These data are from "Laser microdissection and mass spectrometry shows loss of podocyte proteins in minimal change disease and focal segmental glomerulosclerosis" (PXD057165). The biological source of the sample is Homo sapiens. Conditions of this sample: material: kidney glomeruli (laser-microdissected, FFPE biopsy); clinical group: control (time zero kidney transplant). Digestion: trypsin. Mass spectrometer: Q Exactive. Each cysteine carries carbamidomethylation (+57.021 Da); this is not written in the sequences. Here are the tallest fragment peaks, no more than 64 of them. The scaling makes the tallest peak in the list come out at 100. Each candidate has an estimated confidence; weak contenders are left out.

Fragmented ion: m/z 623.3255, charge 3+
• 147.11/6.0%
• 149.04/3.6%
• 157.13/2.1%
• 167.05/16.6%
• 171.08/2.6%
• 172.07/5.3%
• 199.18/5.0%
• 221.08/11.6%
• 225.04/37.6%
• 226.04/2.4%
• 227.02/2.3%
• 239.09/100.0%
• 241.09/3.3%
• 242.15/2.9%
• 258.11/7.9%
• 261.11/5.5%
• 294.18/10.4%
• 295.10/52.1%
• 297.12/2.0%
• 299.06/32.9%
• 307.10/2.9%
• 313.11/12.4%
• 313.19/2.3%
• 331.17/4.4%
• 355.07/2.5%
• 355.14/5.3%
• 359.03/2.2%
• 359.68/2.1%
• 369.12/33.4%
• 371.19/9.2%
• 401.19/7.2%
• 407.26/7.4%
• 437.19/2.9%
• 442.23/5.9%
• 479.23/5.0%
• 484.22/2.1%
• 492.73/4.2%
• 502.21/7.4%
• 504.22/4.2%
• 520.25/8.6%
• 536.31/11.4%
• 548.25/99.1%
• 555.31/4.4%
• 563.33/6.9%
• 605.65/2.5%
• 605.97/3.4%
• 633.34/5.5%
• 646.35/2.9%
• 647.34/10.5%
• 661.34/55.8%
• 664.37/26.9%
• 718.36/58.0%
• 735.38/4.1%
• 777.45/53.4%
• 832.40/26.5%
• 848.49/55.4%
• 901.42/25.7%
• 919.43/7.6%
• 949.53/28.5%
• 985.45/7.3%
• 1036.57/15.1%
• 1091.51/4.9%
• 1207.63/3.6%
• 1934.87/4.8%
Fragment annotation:
147.11,y1+
294.18,y2+
407.26,y3+
536.31,y4+
664.37,y5+
777.45,y6+
848.49,y7+
949.53,y8+
1036.57,y9+
1207.63,y11+
401.19,b4+
548.25,b5+
661.34,b6+
718.36,b7+
832.40,b8+
919.43,b9+
1091.51,b11+
646.35,y5-H2O+
647.34,y5-NH3+
901.42,b9-H2O+
633.34,a6+
172.07,internal-GN
242.15,internal-IQ
258.11,internal-QE
313.19,internal-AIQ
371.19,internal-IQE
442.23,internal-AIQE
Call: (+26)-MAATFIGNSTAIQELFK
Chance of being right: 0.85
Mods: an acetaldehyde adduct on the N-terminus
Calculated mass: 1866.9550 Da
Mass error: -0.2 ppm
Matched intensity: 57%
Source protein: Tubulin beta-4A chain (TUBB4A, P04350)
Species: Homo sapiens
Observed mass: 1866.955 Da